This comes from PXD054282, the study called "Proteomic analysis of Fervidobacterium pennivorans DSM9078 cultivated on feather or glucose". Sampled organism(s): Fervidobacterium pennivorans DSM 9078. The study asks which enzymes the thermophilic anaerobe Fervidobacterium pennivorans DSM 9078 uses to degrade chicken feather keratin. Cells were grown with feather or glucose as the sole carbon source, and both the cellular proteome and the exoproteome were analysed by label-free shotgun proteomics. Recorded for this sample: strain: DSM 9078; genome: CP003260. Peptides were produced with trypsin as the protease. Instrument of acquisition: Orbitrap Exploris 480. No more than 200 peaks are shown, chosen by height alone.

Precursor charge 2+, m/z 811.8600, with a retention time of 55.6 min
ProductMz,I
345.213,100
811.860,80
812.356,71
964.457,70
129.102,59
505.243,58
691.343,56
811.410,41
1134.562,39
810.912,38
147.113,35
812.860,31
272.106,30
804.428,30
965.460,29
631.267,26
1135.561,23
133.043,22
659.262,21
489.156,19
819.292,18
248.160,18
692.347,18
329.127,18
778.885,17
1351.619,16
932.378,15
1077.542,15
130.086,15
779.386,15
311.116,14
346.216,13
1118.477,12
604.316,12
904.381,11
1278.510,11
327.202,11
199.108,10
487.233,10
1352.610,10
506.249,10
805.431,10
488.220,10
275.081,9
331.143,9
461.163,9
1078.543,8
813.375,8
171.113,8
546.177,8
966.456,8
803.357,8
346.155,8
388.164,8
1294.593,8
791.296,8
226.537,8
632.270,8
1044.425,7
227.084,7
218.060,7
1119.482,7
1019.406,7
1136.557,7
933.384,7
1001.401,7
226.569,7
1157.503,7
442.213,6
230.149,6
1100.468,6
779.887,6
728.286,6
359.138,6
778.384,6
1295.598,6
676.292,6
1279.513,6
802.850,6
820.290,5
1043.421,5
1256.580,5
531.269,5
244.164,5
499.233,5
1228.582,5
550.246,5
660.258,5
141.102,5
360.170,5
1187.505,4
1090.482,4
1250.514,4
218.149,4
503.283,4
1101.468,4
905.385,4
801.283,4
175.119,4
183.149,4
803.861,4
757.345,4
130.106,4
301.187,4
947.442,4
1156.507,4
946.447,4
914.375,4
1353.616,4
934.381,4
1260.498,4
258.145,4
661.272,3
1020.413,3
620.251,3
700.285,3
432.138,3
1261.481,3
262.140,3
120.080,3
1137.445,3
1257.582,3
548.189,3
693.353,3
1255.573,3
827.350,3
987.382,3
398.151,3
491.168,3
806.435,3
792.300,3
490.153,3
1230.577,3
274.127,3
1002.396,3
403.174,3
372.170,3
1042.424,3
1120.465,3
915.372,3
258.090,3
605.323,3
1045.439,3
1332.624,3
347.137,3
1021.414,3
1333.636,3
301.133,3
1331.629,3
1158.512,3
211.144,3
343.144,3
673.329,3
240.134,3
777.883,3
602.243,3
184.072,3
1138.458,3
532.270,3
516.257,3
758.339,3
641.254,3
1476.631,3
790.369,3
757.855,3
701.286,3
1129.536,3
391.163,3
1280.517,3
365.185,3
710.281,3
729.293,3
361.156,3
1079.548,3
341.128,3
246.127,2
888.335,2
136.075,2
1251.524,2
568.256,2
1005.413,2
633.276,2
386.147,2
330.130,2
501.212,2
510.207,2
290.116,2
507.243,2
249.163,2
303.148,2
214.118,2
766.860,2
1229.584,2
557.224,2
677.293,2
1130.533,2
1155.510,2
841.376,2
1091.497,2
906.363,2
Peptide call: C(pyrocam)KGC(cam)GLC(cam)ISVC(cam)PTK
Estimated probability: 0.75
Neutral mass: 1621.705 Da
Identified fragments: 147.113 = y1, 248.160 = y2, 345.213 = y3, 505.243 = y4, 604.316 = y5, 691.343 = y6, 804.428 = y7, 964.457 = y8, 1077.542 = y9, 1134.562 = y10, 1294.593 = y11, 1351.619 = y12, 272.106 = b2, 329.127 = b3, 489.156 = b4, 546.177 = b5, 659.262 = b6, 819.292 = b7, 932.378 = b8, 1019.406 = b9, 510.207 = b9 2+, 1118.477 = b10, 1278.510 = b11, 129.102 = y1-H2O, 130.086 = y1-NH3, 230.149 = y2-H2O, 327.202 = y3-H2O, 487.233 = y4-H2O, 488.220 = y4-NH3, 673.329 = y6-H2O, 946.447 = y8-H2O, 311.116 = b3-H2O, 641.254 = b6-H2O, 801.283 = b7-H2O, 914.375 = b8-H2O, 1001.401 = b9-H2O, 1100.468 = b10-H2O, 1260.498 = b11-H2O, 1261.481 = b11-NH3, 301.133 = a3, 461.163 = a4, 631.267 = a6, 791.296 = a7, 904.381 = a8, 1090.482 = a10, 1250.514 = a11, 802.850 = prec-H2O 2+, 811.860 = prec 2+, 171.113 = GL internal, 199.108 = PT internal, 218.060 = GC(cam) internal, 258.090 = C(cam)P internal, 275.081 = GC(cam)G internal, 331.143 = C(cam)GL internal, 341.128 = C(cam)PT-H2O internal, 343.144 = C(cam)IS-H2O internal, 346.155 = KGC(cam) internal, 347.137 = SVC(cam) internal, 359.138 = C(cam)PT internal, 361.156 = C(cam)IS internal, 388.164 = GC(cam)GL internal, 403.174 = KGC(cam)G internal, 133.043 = C(cam) immonium, 130.106 = y1-H2O isotope, 249.163 = y2 isotope, 330.130 = b3 isotope, 346.216 = y3 isotope, 506.249 = y4 isotope, 605.323 = y5 isotope, 632.270 = a6 isotope, 633.276 = a6 2nd isotope, 692.347 = y6 isotope, 693.353 = y6 2nd isotope, 792.300 = a7 isotope, 803.357 = prec-H2O 2+ isotope, 803.861 = prec-H2O 2+ 2nd isotope, 805.431 = y7 isotope, 806.435 = y7 2nd isotope, 812.356 = prec 2+ isotope, 812.860 = prec 2+ 2nd isotope, 820.290 = b7 isotope, 905.385 = a8 isotope, 915.372 = b8-H2O isotope, 933.384 = b8 isotope, 934.381 = b8 2nd isotope, 947.442 = y8-H2O isotope, 965.460 = y8 isotope, 966.456 = y8 2nd isotope, 1002.396 = b9-H2O isotope, 1020.413 = b9 isotope, 1021.414 = b9 2nd isotope, 1078.543 = y9 isotope, 1079.548 = y9 2nd isotope, 1101.468 = b10-H2O isotope, 1119.482 = b10 isotope, 1135.561 = y10 isotope, 1136.557 = y10 2nd isotope, 1251.524 = a11 isotope, 1279.513 = b11 isotope, 1280.517 = b11 2nd isotope, 1295.598 = y11 isotope, 1352.610 = y12 isotope, 1353.616 = y12 2nd isotope